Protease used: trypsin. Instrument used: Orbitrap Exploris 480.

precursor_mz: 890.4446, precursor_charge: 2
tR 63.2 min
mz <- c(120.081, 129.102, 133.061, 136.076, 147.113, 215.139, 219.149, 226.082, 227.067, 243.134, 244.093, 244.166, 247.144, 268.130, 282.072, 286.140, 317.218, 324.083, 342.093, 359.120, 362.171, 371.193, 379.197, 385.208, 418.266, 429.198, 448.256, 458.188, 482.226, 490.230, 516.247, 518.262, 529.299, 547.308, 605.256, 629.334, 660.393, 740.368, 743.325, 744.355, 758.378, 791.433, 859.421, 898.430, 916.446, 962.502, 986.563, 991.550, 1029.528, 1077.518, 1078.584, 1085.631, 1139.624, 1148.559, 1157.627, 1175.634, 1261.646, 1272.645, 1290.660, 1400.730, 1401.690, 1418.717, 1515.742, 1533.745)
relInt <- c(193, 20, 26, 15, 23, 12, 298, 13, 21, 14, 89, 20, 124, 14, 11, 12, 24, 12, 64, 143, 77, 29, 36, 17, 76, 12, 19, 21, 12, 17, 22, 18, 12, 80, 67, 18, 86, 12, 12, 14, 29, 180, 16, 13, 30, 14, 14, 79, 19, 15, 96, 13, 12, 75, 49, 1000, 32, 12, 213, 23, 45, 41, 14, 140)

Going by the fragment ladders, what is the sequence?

Precursor at m/z 890.4446 and 2+, hence neutral mass 1778.875 Da.

y series | from C-terminus | start H2O + H+ (19.018):
y1 147.113: +128.095 = K
y3 317.218: +170.105 = tentatively A + V, or G + L/I, order unknown
y4 418.266: +101.048 = T
y5 547.308: +129.042 = E
y6 660.393: +113.085 = L/I
y7 791.433: +131.040 = M
y9 991.550: +200.117 = tentatively L/I + S, or T + V, order unknown
y10 1078.584: +87.034 = S
y11 1175.634: +97.050 = P
y12 1290.660: +115.026 = D
y13 1418.717: +128.057 = Q
y14 1533.745: +115.028 = D
From the final y ion to the whole peptide (MH+): 246.14 = tentatively F + V, order unknown

b series | from N-terminus | start H+ (1.007):
b2 247.144: +246.137 = tentatively F + V, order unknown
b3 362.171: +115.027 = D
b4 490.230: +128.059 = Q
b5 605.256: +115.026 = D

Combined: [246.137 Da]DQDPS[200.117 Da]MLET[170.105 Da]K. These steps give only the mass of each gap. L = Leu or Ile.

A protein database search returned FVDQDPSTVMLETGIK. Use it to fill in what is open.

- FV: calculated 246.137, observed 246.137
- TV: calculated 200.116, observed 200.117
- GI: calculated 170.106, observed 170.105
Calculated mass 1778.876 Da; observed 1778.875 Da.

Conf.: 99%
Interpreted peaks: 120.081 [immonium F], 129.102 [y1-18], 147.113 [y1], 215.139 [int LE-28], 219.149 [a2], 243.134 [int LE], 244.093 [int DQ], 247.144 [b2], 268.130 [int PST-18], 286.140 [int PST], 317.218 [y3], 359.120 [int DQD], 362.171 [b3], 385.208 [int PSTV], 418.266 [y4], 458.188 [int VDQD], 490.230 [b4], 516.247 [int PSTVM], 529.299 [y5-18], 547.308 [y5], 605.256 [b5], 629.334 [int PSTVML], 660.393 [y6], 758.378 [y14-18^2], 791.433 [y7], 991.550 [y9], 1078.584 [y10], 1157.627 [y11-18], 1175.634 [y11], 1272.645 [y12-18], 1290.660 [y12], 1401.690 [y13-17], 1418.717 [y13], 1515.742 [y14-18], 1533.745 [y14]